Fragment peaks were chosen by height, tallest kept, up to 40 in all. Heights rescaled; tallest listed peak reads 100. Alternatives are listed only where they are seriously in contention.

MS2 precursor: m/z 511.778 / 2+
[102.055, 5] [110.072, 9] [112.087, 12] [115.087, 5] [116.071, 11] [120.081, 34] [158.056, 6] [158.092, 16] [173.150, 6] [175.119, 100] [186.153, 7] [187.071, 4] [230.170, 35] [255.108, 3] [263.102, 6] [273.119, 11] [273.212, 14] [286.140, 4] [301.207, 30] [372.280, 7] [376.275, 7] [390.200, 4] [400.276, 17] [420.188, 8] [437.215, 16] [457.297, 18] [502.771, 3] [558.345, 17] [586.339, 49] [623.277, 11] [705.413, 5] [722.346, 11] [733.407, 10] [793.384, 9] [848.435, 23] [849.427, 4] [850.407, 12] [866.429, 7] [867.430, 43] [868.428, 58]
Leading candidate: [TMT6plex]-AVGEFDR
Certainty: 99%
Modifications: a TMT 6/10/11-plex tag on the N-terminus
Chemical formula: C42[13C]4H72N11[15N]O14
Theoretical neutral mass: 1021.5395 Da
Share of listed intensity explained: 71%
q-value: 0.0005
Observed mass: 1021.541 Da
Stretches of unproven order: none
Labelled peaks: 102.055 -> imm. E, 112.087 -> imm. R-NH3, 120.081 -> imm. F, 158.092 -> y1-NH3, 175.119 -> y1, 187.071 -> GE internal, 230.170 -> intact tag, 263.102 -> FD internal, 273.119 -> y2-NH3, 273.212 -> a1, 286.140 -> VGE internal, 301.207 -> b1, 372.280 -> a2, 400.276 -> b2, 420.188 -> y3-NH3, 437.215 -> y3, 457.297 -> b3, 502.771 -> precursor-H2O²⁺, 558.345 -> a4, 586.339 -> b4, 623.277 -> y5, 705.413 -> a5, 722.346 -> y6, 733.407 -> b5, 848.435 -> b6

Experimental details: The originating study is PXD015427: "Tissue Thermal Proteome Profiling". Sample species: Rattus norvegicus. Proteolysis: trypsin. Setup: Q Exactive, HCD.